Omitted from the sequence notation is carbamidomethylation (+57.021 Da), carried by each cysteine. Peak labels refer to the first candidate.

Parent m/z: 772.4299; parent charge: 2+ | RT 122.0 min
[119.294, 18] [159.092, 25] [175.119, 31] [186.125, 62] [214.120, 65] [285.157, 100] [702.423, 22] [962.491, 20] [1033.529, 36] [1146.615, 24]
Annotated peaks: 175.119 is y(1), 702.423 is y(6), 962.491 is y(8), 1033.529 is y(9), 1146.615 is y(10), 214.120 is b(2), 285.157 is b(3), 186.125 is a(2)
Peptide matches:
  NVALLAMEIATLER [0.99]
Modified residues: none
Explained intensity: 89%
Bonds covered: 7 of 13
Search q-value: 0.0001
Neutral mass: 1542.845 Da
Stretches of unproven order: N1-V2, M7-E8, I9-E13

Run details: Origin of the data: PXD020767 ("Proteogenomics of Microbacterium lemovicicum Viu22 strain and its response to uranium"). Biological source: Microbacterium sp. LEw-1055. Sample details: strain: Viu22. Proteins were cut into peptides with trypsin. Instrument used: Q Exactive HF.